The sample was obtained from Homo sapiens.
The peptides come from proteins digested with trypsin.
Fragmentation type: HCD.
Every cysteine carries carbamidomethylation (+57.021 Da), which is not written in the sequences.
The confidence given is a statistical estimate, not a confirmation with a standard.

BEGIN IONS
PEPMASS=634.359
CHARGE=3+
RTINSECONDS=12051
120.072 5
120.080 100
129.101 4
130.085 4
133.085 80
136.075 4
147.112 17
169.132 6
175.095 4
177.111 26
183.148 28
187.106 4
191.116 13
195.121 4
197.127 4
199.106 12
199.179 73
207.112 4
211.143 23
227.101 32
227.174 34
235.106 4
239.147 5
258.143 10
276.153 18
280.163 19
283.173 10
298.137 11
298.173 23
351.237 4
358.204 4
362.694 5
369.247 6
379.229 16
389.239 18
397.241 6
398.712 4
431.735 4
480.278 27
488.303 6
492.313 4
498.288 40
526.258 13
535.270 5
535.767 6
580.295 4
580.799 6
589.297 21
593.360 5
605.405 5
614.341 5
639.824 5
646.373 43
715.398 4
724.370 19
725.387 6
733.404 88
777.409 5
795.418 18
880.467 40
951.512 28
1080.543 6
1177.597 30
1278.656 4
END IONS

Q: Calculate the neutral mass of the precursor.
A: 1900.055 Da, found by subtracting 1.00728 from the m/z and multiplying the difference by 3.

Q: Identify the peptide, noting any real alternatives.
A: LLPLSVTPEAFSGTVIEK
Probability: 0.99

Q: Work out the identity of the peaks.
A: 147.112 y1; 276.153 y2; 389.239 y3; 195.121 y3^2+; 488.303 y4; 646.373 y6; 733.404 y7; 880.467 y8; 951.512 y9; 1080.543 y10; 1177.597 y11; 589.297 y11^2+; 1278.656 y12; 639.824 y12^2+; 227.174 b2; 129.101 y1-H2O; 130.085 y1-NH3; 258.143 y2-H2O; 715.398 y7-H2O; 358.204 y7-H2O^2+; 431.735 y8-H2O^2+; 580.295 y11-H2O^2+; 580.799 y11-NH3^2+; 724.370 y14-NH3^2+; 605.405 b6-H2O; 199.179 a2; 183.148 internal-LP-CO; 187.106 internal-SV; 199.106 internal-TP; 207.112 internal-FS-CO; 211.143 internal-LP; 227.101 internal-PE; 235.106 internal-FS; 280.163 internal-PLS-H2O; 298.137 internal-PEA; 298.173 internal-PLS; 397.241 internal-PLSV; 498.288 internal-PLSVT; 120.080 Imm-F

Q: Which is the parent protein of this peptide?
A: Unconventional prefoldin RPB5 interactor 1 (URI1, O94763), residues 467 to 484.

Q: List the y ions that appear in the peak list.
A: y1, y2, y3, y4, y6, y7, y8, y9, y10, y11 and y12.

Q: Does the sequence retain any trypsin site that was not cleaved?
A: None present.